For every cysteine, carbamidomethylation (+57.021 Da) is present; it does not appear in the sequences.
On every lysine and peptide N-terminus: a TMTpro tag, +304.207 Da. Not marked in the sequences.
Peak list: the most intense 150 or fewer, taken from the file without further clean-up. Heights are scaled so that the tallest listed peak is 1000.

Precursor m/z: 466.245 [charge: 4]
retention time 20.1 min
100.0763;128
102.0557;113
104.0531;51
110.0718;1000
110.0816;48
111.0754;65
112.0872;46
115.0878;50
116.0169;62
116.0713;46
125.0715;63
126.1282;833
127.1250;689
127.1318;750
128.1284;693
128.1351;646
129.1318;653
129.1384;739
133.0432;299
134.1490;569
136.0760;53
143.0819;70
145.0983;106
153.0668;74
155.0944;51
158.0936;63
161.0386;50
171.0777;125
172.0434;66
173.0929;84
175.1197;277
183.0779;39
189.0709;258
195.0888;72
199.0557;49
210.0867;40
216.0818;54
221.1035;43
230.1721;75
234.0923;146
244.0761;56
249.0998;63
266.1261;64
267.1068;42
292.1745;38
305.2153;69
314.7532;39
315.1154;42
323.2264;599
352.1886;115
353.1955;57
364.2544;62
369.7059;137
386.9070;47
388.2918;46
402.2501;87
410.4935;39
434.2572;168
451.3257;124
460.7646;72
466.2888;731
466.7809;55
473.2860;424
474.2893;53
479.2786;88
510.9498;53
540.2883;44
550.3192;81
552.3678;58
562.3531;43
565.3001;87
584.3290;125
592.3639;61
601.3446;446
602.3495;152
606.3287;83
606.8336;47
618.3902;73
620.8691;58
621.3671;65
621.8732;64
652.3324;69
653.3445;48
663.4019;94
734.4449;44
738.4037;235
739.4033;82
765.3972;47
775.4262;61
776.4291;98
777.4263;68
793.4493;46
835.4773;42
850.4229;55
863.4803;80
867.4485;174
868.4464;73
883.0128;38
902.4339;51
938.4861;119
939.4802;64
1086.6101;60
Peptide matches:
1. CTASSLAEHQANLR (99%)
Molecular formula: C70[13C]7H129N23[15N]2O26S
Theoretical neutral mass: 1860.9437 Da
Cleavages seen: 7 of 13
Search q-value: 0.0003
Source protein: Ras/Rap GTPase-activating protein SynGAP (Syngap1, F6SEU4)
Residues: 531-544
Order not fixed by the main ion series: C1-L6, N12-L13
Assigned peaks: 110.0718 -> H immonium | 126.1282 -> reporter ion | 127.1318 -> reporter ion | 129.1384 -> reporter ion | 128.1284 -> reporter ion | 127.1250 -> reporter ion | 129.1318 -> reporter ion | 128.1351 -> reporter ion | 134.1490 -> reporter ion | 601.3446 -> y5 | 473.2860 -> y4 | 133.0432 -> C(cam) immonium | 175.1197 -> y1 | 738.4037 -> y6 | 867.4485 -> y7 | 602.3495 -> y5 iso1 | 369.7059 -> y6++ | 938.4861 -> y8 | 102.0557 -> E immonium | 402.2501 -> y3 | 739.4033 -> y6 iso1 | 868.4464 -> y7 iso1 | 305.2153 -> intact tag | 111.0754 -> H immonium iso1 | 158.0936 -> y1-NH3 | 850.4229 -> y7-NH3 | 474.2893 -> y4 iso1 | 112.0872 -> R-NH3 immonium

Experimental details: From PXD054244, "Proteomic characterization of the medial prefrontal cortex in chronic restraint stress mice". In terms of species, the sample is from Mus musculus. Sample details: material: medial prefrontal cortex. The proteins were cleaved with trypsin. MS instrument: Orbitrap Fusion Lumos.